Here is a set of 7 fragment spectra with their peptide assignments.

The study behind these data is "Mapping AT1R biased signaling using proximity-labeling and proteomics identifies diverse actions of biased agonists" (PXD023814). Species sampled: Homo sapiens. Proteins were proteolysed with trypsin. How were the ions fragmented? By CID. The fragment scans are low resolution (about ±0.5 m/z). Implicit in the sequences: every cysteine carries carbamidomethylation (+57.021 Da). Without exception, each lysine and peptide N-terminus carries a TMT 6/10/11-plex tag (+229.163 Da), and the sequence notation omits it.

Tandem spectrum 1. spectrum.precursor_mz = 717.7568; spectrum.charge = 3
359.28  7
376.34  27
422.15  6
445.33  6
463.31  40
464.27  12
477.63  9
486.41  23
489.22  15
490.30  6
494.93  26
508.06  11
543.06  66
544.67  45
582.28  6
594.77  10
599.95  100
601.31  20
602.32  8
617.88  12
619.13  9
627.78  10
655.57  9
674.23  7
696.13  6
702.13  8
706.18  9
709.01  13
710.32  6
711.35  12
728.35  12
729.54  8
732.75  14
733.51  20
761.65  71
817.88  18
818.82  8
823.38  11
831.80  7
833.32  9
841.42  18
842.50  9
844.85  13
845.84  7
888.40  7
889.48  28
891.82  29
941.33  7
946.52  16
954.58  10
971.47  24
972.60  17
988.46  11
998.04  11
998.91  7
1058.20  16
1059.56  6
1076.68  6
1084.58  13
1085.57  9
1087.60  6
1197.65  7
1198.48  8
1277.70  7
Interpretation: QQLDEQILLLQHSK
Match confidence: 99%
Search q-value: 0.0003; Protein: PALM2-AKAP2 fusion protein (PALM2AKAP2, Q9Y2D5)
Annotation:
| m/z | ion |
|---|---|
| 359.28 | y1-NH3 |
| 376.34 | y1 |
| 445.33 | y2-H2O |
| 463.31 | y2 |
| 464.27 | y2 isotope |
| 486.41 | b2 or b6++ |
| 543.06 | b7++ |
| 728.35 | y4 |
| 841.42 | y5 |
| 842.50 | y5 isotope |
| 844.85 | b12++ |
| 954.58 | y6 |
| 971.47 | b6 |
| 972.60 | b6 isotope |
| 1084.58 | b7 |
| 1085.57 | b7 isotope |
| 1197.65 | b8 |

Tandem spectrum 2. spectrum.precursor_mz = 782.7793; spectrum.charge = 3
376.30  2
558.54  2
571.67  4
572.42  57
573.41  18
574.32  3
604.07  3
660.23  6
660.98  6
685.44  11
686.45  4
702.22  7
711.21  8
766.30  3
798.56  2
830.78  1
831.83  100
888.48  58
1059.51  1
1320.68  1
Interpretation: GVACNPACFITQLLPVK
Match confidence: 90%
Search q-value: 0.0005; Protein: Alpha-galactosidase A (GLA, P06280)
Annotation:
| m/z | ion |
|---|---|
| 376.30 | y1 |
| 572.42 | y3 |
| 573.41 | y3 isotope |
| 604.07 | b9++ |
| 660.23 | b10++ |
| 685.44 | y4 |
| 686.45 | y4 isotope |
| 711.21 | b11++ |
| 798.56 | y5 |
| 831.83 | b13++ |
| 1059.51 | b8 |

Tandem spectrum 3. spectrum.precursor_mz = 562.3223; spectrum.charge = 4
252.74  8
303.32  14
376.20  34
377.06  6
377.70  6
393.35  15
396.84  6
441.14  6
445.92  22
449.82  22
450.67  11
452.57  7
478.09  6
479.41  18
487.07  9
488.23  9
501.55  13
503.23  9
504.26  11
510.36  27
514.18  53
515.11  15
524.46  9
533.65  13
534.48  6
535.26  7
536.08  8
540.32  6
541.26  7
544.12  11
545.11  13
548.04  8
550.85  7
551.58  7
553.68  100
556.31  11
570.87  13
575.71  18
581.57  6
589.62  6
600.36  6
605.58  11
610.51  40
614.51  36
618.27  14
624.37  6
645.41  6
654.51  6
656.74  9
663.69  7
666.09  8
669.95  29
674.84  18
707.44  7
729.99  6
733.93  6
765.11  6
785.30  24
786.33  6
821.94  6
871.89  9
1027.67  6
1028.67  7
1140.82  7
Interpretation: LAELELELSEGDITQK
Match confidence: 99%
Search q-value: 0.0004
Annotation:
| m/z | ion |
|---|---|
| 252.74 | y2++ |
| 303.32 | y3++ |
| 376.20 | y1 |
| 377.06 | y1 isotope |
| 393.35 | b5++ |
| 445.92 | y6++ |
| 449.82 | b6++ |
| 504.26 | y2 |
| 510.36 | y7++ |
| 514.18 | b7++ |
| 553.68 | y8++ |
| 570.87 | b8++ |
| 605.58 | b9-H2O++ or y3 |
| 610.51 | y9++ |
| 614.51 | b9++ |
| 669.95 | b10-H2O++ |
| 674.84 | y10++ |
| 707.44 | b11++ |
| 765.11 | b12++ |
| 785.30 | b5 |
| 786.33 | b5 isotope |
| 871.89 | b14++ |
| 1027.67 | b7 |

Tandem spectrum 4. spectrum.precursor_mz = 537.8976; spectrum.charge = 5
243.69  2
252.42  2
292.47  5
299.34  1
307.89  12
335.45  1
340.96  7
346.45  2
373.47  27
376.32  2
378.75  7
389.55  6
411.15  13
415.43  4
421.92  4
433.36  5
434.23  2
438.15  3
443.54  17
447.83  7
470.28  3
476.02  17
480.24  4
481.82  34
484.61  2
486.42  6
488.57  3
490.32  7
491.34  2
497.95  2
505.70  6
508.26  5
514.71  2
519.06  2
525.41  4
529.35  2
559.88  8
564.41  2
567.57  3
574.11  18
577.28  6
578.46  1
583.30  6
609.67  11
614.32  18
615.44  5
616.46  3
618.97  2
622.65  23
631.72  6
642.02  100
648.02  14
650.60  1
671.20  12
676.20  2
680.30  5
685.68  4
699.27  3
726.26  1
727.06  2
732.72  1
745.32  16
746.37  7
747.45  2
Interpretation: QQQMPPPPPPPPPPPPAGGTGGK
Match confidence: 90%
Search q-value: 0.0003; Protein: Insulin receptor substrate 4 (IRS4, O14654)
Annotation:
| m/z | ion |
|---|---|
| 307.89 | b3++ |
| 433.36 | y2 |
| 434.23 | y2 isotope |
| 490.32 | y3 |
| 491.34 | y3 isotope |
| 614.32 | b3 |
| 615.44 | b3 isotope |
| 745.32 | b4 |
| 746.37 | b4 isotope |

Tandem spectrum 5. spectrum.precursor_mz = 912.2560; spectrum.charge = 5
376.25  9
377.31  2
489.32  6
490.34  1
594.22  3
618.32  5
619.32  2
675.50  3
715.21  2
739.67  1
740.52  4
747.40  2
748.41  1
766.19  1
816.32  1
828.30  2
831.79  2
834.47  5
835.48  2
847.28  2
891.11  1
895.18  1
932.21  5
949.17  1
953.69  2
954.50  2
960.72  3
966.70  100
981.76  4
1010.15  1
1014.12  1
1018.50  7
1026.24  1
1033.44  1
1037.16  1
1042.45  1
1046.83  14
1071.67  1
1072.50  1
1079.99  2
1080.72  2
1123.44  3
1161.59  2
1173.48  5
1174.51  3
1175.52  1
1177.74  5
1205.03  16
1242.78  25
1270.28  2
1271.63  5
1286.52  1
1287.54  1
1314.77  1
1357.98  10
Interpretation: RFEIINAIYEPTEEECEWKPDEEDEISEELK
Match confidence: 90%
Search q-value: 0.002; Protein: Nucleosome assembly protein 1-like 1 (NAP1L1, P55209)
Annotation:
| m/z | ion |
|---|---|
| 376.25 | y1 |
| 377.31 | y1 isotope |
| 489.32 | y2 |
| 490.34 | y2 isotope |
| 618.32 | y3 |
| 619.32 | y3 isotope |
| 675.50 | b9++ |
| 747.40 | y4 |
| 748.41 | y4 isotope |
| 834.47 | y5 |
| 835.48 | y5 isotope |
| 1173.48 | y8-H2O |
| 1174.51 | y8-H2O isotope |

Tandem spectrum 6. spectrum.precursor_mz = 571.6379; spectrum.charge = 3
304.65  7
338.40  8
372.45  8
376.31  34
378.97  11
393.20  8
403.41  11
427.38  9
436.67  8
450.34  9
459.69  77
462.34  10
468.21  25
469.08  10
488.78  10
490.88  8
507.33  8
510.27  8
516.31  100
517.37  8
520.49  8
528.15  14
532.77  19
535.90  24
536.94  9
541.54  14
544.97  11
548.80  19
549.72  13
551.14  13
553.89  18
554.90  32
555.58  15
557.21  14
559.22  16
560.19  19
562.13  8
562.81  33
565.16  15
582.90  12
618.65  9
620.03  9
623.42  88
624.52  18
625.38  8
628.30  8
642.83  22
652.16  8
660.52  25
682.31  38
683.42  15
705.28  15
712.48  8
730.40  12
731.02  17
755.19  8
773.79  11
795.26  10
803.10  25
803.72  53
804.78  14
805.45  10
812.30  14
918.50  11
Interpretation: DPAYELLITGGTYA
Match confidence: 90%
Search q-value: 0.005; Protein: Tetraspanin-3 (TSPAN3, O60637)
Annotation:
| m/z | ion |
|---|---|
| 393.20 | y4-H2O |
| 468.21 | y5 |
| 469.08 | y5 isotope |
| 510.27 | y10-H2O++ |
| 516.31 | b7++ |
| 623.42 | b9++ |
| 652.16 | b10++ |
| 682.31 | y7 |
| 683.42 | y7 isotope |
| 731.02 | b12++ |
| 803.72 | b13-H2O++ |
| 805.45 | b5 |
| 918.50 | b6 |

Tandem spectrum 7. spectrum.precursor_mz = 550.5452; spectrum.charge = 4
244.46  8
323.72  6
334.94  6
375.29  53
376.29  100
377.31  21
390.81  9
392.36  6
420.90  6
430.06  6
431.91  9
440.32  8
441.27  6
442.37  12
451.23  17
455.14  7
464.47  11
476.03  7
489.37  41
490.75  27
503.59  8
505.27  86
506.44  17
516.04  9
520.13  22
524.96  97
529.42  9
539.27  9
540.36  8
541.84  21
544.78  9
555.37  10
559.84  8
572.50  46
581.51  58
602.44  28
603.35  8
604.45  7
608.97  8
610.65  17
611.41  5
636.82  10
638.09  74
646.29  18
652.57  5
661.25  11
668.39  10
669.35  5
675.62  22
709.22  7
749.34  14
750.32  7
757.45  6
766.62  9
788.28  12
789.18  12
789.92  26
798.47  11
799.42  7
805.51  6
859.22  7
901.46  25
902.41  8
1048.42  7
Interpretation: VILLDGSEYTCDVEK
Match confidence: 99%
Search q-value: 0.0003; Protein: Band 4.1-like protein 3 (EPB41L3, Q9Y2J2)
Annotation:
| m/z | ion |
|---|---|
| 376.29 | y1 |
| 377.31 | y1 isotope |
| 440.32 | y5++ |
| 442.37 | b2 |
| 464.47 | b7++ |
| 490.75 | y6++ |
| 505.27 | y2 |
| 506.44 | y2 isotope |
| 555.37 | b3 |
| 572.50 | y7++ |
| 610.65 | b9++ |
| 636.82 | y8++ |
| 661.25 | b10++ |
| 668.39 | b4 |
| 669.35 | b4 isotope |
| 757.45 | y11-H2O++ |
| 766.62 | y11++ |
| 798.47 | b12++ |